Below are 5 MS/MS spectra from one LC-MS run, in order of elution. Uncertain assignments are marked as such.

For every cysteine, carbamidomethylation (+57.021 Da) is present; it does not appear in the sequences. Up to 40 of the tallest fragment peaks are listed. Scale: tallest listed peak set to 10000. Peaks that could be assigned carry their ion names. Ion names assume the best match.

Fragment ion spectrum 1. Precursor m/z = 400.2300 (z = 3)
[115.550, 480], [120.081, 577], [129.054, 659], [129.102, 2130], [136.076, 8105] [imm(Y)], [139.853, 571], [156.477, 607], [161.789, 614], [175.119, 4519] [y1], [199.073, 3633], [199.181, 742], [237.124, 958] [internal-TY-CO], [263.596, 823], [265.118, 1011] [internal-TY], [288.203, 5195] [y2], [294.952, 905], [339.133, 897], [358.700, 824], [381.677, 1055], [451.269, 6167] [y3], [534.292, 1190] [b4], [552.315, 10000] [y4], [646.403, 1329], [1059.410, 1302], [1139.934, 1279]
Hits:
1. YKQ(+0.98)LLTYIR - 85%

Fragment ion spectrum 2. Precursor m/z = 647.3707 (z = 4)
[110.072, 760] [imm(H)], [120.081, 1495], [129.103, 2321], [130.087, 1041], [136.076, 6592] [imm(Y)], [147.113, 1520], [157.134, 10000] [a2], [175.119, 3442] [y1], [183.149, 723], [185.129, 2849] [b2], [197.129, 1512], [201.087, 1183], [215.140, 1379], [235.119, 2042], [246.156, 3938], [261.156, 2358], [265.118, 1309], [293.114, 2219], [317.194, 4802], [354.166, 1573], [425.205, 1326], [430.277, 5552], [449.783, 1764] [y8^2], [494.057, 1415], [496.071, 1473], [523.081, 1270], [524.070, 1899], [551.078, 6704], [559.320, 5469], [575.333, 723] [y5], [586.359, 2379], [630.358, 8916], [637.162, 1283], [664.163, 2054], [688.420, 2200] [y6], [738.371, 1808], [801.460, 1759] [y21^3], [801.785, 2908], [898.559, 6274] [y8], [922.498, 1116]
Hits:
1. ALYEQSLHIKSAIPHPLIMGVIR - 60%

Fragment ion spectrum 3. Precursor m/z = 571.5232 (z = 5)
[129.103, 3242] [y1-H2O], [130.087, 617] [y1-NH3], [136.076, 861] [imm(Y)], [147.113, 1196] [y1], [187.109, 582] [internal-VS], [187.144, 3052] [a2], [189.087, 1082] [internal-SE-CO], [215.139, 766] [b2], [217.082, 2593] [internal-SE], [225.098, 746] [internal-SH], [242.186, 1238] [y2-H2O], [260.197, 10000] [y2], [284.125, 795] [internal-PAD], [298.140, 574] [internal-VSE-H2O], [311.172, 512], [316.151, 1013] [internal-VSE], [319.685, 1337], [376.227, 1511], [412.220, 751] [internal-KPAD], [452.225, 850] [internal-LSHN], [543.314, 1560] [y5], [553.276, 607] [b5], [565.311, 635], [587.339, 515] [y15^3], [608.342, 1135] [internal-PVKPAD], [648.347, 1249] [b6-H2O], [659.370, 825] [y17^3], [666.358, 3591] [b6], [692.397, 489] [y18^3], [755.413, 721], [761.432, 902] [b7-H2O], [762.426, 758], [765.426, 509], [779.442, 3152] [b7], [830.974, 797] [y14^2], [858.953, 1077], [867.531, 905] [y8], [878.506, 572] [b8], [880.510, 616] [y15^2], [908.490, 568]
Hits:
1. TLSHNLLVSEVYNQLKFPVKPADLK - 90%

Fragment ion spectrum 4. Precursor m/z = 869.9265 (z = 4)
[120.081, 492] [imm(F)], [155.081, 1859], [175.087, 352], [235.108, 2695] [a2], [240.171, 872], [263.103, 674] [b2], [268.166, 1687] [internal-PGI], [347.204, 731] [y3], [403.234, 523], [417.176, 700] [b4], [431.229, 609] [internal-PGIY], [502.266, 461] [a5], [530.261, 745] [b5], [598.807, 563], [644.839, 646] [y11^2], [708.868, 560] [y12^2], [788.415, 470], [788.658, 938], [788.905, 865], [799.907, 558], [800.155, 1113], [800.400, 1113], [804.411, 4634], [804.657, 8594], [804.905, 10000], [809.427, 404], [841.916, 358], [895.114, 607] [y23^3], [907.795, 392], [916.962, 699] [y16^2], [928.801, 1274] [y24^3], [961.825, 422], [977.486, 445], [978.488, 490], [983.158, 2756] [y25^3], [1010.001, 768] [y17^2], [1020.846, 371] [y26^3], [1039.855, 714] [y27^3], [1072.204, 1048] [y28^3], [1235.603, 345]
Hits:
1. DFPGIYTTINAHQWSETVQPIM(+15.99)EALRDATR - 90%

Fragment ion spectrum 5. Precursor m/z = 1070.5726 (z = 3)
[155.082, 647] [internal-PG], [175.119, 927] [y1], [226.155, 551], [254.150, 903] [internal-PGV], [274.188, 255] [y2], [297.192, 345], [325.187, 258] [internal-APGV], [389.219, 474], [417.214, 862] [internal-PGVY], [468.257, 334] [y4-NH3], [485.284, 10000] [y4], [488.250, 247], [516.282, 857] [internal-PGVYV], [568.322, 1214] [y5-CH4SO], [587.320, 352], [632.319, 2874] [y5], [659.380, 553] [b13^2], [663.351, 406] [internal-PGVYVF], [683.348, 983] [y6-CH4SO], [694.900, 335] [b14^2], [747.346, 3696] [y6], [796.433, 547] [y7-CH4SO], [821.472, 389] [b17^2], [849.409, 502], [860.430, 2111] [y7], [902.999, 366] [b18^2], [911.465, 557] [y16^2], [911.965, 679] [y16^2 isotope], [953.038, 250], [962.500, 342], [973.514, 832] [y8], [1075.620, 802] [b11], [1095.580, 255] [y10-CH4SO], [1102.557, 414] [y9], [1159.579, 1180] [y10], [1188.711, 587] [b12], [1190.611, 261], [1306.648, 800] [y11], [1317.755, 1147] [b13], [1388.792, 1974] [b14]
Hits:
1. GAALATLIHQVLEAPGVYVFGELLDM(+15.99)PNVR - 99%

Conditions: The sample was taken from Homo sapiens. Cleaved with trypsin. Peptide fragmentation: HCD.